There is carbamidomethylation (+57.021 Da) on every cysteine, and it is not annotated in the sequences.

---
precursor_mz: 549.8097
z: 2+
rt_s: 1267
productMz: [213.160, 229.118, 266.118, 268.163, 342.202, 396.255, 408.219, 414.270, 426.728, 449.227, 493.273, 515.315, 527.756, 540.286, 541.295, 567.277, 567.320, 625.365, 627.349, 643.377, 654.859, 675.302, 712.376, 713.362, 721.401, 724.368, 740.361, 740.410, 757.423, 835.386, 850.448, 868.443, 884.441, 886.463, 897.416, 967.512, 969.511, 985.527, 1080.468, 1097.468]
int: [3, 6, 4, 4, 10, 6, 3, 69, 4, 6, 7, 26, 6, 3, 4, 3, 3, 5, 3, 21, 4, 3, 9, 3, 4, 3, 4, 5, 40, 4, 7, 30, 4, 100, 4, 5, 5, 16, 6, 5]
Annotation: 414.27: y4; 515.32: y5 +T; 643.38: y6 +Q; 757.42: y7 +N; 886.46: y8 +E; 985.53: y9 +V; 493.27: y9++; 213.16: b2 +IV; 342.20: b3 +E; 625.37: y6-H2O; 868.44: y8-H2O; 967.51: y9-H2O; 567.28: b5-NH3; 541.30: parent-NH3++; 229.12: internal VE; 268.16: internal PGL
Proposed sequence: IVENQTPGLK [99%]
Error: -2.9 ppm | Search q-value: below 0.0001

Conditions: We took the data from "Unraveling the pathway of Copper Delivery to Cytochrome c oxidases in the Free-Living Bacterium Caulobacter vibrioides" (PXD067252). The sample analysed here came from Caulobacter vibrioides NA1000. Enzyme used for proteolysis: trypsin. Tandem mass spectra were obtained on timsTOF Pro.